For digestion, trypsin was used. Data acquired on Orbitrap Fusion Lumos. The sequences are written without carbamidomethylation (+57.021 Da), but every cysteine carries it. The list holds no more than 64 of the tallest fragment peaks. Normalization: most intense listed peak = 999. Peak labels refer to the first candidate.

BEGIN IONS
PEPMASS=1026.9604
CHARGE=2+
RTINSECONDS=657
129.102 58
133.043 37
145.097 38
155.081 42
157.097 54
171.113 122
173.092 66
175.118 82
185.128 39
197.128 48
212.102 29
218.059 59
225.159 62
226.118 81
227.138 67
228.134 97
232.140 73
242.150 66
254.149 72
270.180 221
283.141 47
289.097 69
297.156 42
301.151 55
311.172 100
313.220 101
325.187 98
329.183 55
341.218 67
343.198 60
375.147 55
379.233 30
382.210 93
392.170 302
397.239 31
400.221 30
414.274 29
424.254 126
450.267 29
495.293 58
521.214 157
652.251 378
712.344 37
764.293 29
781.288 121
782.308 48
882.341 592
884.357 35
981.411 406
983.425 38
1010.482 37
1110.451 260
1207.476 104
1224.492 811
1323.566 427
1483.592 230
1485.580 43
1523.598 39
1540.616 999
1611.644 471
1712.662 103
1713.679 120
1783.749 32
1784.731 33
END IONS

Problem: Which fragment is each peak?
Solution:
mz,ion
175.118,y1+
232.140,y2+
392.170,y3+
521.214,y4+
652.251,y5+
781.288,y6+
882.341,y7+
981.411,y8+
1110.451,y9+
1224.492,y10+
1323.566,y11+
1483.592,y12+
1540.616,y13+
1611.644,y14+
1783.749,y16+
171.113,b2+
270.180,b3+
341.218,b4+
375.147,y3-NH3+
1207.476,y10-NH3+
1523.598,y13-NH3+
424.254,b5-H2O+
495.293,b6-H2O+
712.344,b8-H2O+
313.220,a4+
129.102,internal GV-CO
145.097,internal AT-CO
155.081,internal AT-H2O
157.097,internal GV
173.092,internal AT
218.059,internal GC
228.134,internal GVA
289.097,internal AGC
301.151,internal ATAG
329.183,internal GVAT
343.198,internal VATA
133.043,imm. C(cam)

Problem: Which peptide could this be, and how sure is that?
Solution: LGVATAGCVNEVTEMECGR (99%)

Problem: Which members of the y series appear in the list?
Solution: y1, y2, y3, y4, y5, y6, y7, y8, y9, y10, y11, y12, y13, y14 and y16.

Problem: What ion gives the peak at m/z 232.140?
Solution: m/z: 232.140 | Ion: y2+ | Description: the last 2 residues (GR), charge 1+

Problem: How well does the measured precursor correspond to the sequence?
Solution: Error -0.6 ppm vs. calculated m/z 1026.9610.

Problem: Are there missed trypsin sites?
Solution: Missed cleavages: none.